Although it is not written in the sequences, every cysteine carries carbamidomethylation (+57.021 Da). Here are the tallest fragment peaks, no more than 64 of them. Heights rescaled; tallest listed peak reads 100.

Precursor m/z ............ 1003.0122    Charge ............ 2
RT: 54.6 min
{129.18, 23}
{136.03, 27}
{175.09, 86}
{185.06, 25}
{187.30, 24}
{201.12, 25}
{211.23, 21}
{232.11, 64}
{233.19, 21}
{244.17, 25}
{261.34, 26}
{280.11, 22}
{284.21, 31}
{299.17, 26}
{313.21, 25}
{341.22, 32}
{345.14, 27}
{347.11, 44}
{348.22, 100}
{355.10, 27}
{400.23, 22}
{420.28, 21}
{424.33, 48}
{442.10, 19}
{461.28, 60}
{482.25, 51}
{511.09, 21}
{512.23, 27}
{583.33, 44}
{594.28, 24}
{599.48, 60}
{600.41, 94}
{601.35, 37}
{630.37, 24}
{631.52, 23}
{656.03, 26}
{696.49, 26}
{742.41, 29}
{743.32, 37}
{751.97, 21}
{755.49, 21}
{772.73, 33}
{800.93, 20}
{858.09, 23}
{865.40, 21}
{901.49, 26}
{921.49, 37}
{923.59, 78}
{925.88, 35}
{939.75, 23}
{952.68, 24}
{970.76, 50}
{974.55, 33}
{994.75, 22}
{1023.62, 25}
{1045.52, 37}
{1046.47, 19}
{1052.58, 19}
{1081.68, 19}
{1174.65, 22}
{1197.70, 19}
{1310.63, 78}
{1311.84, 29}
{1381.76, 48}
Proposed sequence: SLM[Oxidation]IYAGSNEVQITHVAR (secure, 99%)
Modifications: oxidation on M3 | Molecular formula: C86H141N25O28S | Calculated mass: 2004.0099 Da | Share of listed intensity explained: 32% | Cleavages seen: 12 of 17 | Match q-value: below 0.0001 | Precursor neutral mass: 2004.010 Da
Peak identities: [(136.03, "immonium Y"), (175.09, "y1"), (201.12, "b2"), (345.14, "y3"), (348.22, "b3"), (461.28, "b4"), (482.25, "y4"), (583.33, "y5"), (656.03, "y12 2+"), (696.49, "y6"), (923.59, "y8"), (1052.58, "y9"), (1310.63, "y12"), (1381.76, "y13")]

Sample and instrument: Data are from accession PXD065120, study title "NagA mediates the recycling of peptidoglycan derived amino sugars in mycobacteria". organism=Mycolicibacterium smegmatis. Protein cleavage by trypsin. Measurements were performed with Orbitrap Fusion as the instrument. MS2 resolution: low (0.5 m/z tolerance).